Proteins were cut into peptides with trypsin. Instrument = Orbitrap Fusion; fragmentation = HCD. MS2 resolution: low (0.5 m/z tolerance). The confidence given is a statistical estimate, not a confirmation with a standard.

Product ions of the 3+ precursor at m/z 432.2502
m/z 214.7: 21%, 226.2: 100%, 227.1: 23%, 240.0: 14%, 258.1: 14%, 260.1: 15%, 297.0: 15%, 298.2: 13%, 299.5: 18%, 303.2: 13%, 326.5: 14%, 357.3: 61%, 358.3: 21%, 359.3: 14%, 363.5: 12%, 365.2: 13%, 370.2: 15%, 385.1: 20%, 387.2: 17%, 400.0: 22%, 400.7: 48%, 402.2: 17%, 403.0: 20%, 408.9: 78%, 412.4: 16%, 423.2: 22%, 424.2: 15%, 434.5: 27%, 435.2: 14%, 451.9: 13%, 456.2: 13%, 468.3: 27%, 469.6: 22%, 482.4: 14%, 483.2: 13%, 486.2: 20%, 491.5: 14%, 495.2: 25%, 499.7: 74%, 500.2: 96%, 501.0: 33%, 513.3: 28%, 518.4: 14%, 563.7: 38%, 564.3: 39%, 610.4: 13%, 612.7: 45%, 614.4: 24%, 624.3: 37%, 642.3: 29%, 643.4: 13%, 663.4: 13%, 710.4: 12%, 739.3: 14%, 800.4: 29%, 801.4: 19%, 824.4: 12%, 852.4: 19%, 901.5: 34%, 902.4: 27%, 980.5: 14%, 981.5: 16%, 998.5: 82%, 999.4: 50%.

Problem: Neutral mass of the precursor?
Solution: 1293.729 Da, which is the difference m/z − 1.00728 multiplied by 3.

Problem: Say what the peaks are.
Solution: 260.1 = y2 +LK | 357.3 = y3 +P | 486.2 = y4 +E | 614.4 = y5 +K | 800.4 = y7 +GE | 400.7 = y7 2+ | 901.5 = y8 +T | 998.5 = y9 +P | 500.2 = y9 2+ | 563.7 = y10 2+ +K | 612.7 = y11 2+ +P | 408.9 = y11 3+ | 495.2 = b5 | 469.6 = b9 2+ | 518.4 = b10 2+ +P | 358.3 = y3 isotope | 801.4 = y7 isotope | 999.4 = y9 isotope

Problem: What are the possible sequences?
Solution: APKPTGEKEPLK
Confidence: confident
Lower-ranked matches: nothing close